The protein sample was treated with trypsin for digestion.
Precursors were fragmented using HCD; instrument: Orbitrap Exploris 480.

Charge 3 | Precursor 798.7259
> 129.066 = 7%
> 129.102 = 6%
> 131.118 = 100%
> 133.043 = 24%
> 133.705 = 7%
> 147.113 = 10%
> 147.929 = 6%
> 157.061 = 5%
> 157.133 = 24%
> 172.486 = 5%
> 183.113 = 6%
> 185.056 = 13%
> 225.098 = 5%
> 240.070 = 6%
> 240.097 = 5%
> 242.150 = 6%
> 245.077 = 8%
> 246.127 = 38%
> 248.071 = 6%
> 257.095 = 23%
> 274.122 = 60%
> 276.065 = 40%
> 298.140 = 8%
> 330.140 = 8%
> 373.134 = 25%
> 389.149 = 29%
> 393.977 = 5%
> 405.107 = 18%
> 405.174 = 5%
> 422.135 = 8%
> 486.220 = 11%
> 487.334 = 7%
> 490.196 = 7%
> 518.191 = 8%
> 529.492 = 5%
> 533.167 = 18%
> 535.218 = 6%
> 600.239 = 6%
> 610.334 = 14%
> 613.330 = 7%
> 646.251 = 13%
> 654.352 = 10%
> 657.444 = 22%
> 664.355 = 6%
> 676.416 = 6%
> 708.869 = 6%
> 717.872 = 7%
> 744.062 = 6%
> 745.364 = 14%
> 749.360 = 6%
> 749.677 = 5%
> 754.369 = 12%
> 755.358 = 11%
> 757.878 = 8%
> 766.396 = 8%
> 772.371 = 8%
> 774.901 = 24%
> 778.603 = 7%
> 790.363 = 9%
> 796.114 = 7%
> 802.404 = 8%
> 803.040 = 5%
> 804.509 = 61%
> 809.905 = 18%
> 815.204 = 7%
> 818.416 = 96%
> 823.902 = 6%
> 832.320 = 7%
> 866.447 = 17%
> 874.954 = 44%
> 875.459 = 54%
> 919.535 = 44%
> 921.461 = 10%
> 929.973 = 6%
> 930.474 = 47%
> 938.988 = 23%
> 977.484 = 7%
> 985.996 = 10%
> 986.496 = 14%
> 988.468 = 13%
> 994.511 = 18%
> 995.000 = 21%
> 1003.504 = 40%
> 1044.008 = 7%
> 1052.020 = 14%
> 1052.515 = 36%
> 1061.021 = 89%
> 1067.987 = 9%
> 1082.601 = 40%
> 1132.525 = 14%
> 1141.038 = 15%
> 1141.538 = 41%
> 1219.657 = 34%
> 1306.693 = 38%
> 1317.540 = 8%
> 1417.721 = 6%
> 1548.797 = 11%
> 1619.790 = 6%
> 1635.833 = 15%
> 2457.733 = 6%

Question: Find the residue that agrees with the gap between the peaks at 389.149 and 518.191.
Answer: The interval measures 129.042 and matches glutamate (E), residue mass 129.043.

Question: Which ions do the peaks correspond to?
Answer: 147.113 y1+ +K, 487.334 y4+ +RAL, 657.444 y6+ +GL, 804.509 y7+ +F, 919.535 y8+ +D, 1082.601 y9+ +Y, 1219.657 y10+ +H, 610.334 y10++, 1306.693 y11+ +S, 717.872 y12++ +Q, 1548.797 y13+ +N, 774.901 y13++, 1635.833 y14+ +S, 818.416 y14++, 874.954 y15++ +L, 938.988 y16++ +Q, 1003.504 y17++ +E, 1061.021 y18++ +D, 1141.038 y19++ +C[Carbamidomethyl], 274.122 b2+ +LC[Carbamidomethyl], 389.149 b3+ +D, 518.191 b4+ +E, 646.251 b5+ +Q, 1067.987 b18++, 129.102 y1-H2O+, 1417.721 y12-NH3+, 708.869 y12-H2O++, 809.905 y14-NH3++, 866.447 y15-NH3++, 929.973 y16-H2O++, 930.474 y16-NH3++, 994.511 y17-H2O++, 995.000 y17-NH3++, 1052.020 y18-H2O++, 1052.515 y18-NH3++, 1132.525 y19-NH3++, 246.127 a2+, 490.196 a4+, 225.098 int(SH), 242.150 int(QL), 245.077 int(DE), 248.071 int(C[Carbamidomethyl]D-CO), 276.065 int(C[Carbamidomethyl]D), 330.140 int(SNQ), 373.134 int(DEQ), 405.107 int(C[Carbamidomethyl]DE), 486.220 int(DEQL), 533.167 int(C[Carbamidomethyl]DEQ), 133.043 Imm-C(cam), 875.459 y15++ isotope

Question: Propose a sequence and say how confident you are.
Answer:
  LC[Carbamidomethyl]DEQLSNQSHYDFGLRALK (prob. 0.90)

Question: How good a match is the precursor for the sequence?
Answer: theoretical_mz=798.7217; error=+5.2 ppm.

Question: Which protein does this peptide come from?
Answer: Dynein heavy chain, cytoplasmic (LOC113503403, A0A7E5WLB6), residues 2060 to 2079.